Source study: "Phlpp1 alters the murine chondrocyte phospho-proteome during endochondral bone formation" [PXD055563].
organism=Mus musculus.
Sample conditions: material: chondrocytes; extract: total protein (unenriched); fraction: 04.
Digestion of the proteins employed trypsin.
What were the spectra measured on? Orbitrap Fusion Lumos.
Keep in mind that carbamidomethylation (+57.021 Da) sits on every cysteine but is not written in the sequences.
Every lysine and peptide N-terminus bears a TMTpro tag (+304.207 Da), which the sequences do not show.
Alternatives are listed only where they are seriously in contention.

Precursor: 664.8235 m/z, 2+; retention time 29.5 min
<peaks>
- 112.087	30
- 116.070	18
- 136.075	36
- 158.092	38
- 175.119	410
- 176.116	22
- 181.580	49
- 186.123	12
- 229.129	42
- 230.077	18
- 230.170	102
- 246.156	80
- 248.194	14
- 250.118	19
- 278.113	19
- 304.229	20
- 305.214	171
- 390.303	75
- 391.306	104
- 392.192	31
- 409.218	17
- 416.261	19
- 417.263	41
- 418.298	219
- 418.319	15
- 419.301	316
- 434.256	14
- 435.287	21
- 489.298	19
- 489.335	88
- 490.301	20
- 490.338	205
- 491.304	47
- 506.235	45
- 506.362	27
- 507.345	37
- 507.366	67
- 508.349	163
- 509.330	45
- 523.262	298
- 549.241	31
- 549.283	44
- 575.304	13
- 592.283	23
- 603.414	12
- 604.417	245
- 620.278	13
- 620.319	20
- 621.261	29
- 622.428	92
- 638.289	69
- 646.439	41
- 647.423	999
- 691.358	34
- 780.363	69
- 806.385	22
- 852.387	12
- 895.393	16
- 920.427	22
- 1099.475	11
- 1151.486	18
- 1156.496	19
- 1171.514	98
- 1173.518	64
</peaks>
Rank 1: EDAAN[Deamidated]NYAR
Probability correct: 0.99
Competing matches: n/a
Mods: deamidation on N5 | Explained intensity: 30% | Measured neutral mass: 1327.632 Da
Fragment matches:
<peaks>
- 112.087	30 <R-NH3 immonium>
- 116.070	18 <unassigned>
- 136.075	36 <Y immonium>
- 158.092	38 <y1-NH3>
- 175.119	410 <y1>
- 176.116	22 <unassigned>
- 181.580	49 <unassigned>
- 186.123	12 <unassigned>
- 229.129	42 <y2-NH3>
- 230.077	18 <unassigned>
- 230.170	102 <unassigned>
- 246.156	80 <y2>
- 248.194	14 <unassigned>
- 250.118	19 <unassigned>
- 278.113	19 <unassigned>
- 304.229	20 <unassigned>
- 305.214	171 <cleaved tag>
- 390.303	75 <unassigned>
- 391.306	104 <unassigned>
- 392.192	31 <y3-NH3>
- 409.218	17 <y3>
- 416.261	19 <unassigned>
- 417.263	41 <unassigned>
- 418.298	219 <unassigned>
- 418.319	15 <unassigned>
- 419.301	316 <unassigned>
- 434.256	14 <b1>
- 435.287	21 <unassigned>
- 489.298	19 <unassigned>
- 489.335	88 <unassigned>
- 490.301	20 <unassigned>
- 490.338	205 <unassigned>
- 491.304	47 <unassigned>
- 506.235	45 <y4-NH3>
- 506.362	27 <unassigned>
- 507.345	37 <unassigned>
- 507.366	67 <unassigned>
- 508.349	163 <unassigned>
- 509.330	45 <unassigned>
- 523.262	298 <y4>
- 549.241	31 <unassigned>
- 549.283	44 <b2>
- 575.304	13 <unassigned>
- 592.283	23 <unassigned>
- 603.414	12 <unassigned>
- 604.417	245 <unassigned>
- 620.278	13 <unassigned>
- 620.319	20 <b3>
- 621.261	29 <y5-NH3>
- 622.428	92 <unassigned>
- 638.289	69 <y5>
- 646.439	41 <unassigned>
- 647.423	999 <unassigned>
- 691.358	34 <b4>
- 780.363	69 <y7>
- 806.385	22 <b5>
- 852.387	12 <unassigned>
- 895.393	16 <y8>
- 920.427	22 <b6>
- 1099.475	11 <unassigned>
- 1151.486	18 <unassigned>
- 1156.496	19 <unassigned>
- 1171.514	98 <unassigned>
- 1173.518	64 <unassigned>
</peaks>